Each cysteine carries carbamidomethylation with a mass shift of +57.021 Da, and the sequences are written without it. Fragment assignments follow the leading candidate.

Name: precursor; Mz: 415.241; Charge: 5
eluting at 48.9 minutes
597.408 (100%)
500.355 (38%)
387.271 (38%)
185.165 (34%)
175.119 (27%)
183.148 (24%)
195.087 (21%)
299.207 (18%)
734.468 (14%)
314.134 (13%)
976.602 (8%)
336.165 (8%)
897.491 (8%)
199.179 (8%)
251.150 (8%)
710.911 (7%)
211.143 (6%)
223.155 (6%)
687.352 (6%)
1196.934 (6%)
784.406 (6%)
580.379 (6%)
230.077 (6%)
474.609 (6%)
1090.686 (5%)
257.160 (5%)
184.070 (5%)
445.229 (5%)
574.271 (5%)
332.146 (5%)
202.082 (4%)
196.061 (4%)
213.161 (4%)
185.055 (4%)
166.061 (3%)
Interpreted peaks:
175.119  y1 +R
387.271  y3 +LV
500.355  y4 +L
597.408  y5 +P
299.207  y5²⁺
734.468  y6 +H
976.602  y8 +EL
710.911  y12²⁺
213.161  b2 +VI
257.160  y2-NH3
580.379  y5-NH3
185.165  a2
183.148  int PI-CO
195.087  int HG
202.082  int ND-CO
211.143  int PI
223.155  int IH-CO
230.077  int ND
251.150  int IH
332.146  int HGH
445.229  int IHGH
Proposed peptides: {"VINDPIHGHIELHPLLVR": "90%"}
Chemical formula: C95H154N28O24
Theoretical neutral mass: 2071.1691 Da
Share of listed intensity explained: 82%
Bond coverage: 8 of 17
Protein match: Deoxynucleoside triphosphate triphosphohydrolase SAMHD1 (SAMHD1, Q9Y3Z3)
Species: Homo sapiens
Observed mass: 2071.169 Da
Stretches of unproven order: V1-I2, N3-I6, H7-I10, E11-L12, L16-V17

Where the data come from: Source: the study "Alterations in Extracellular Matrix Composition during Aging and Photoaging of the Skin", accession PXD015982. The sample was sourced from Homo sapiens. Recorded for this sample: material: skin, hip; extract: cellular fraction (NaCl/CHAPS). For digestion, trypsin was used. Run on LTQ Orbitrap Velos.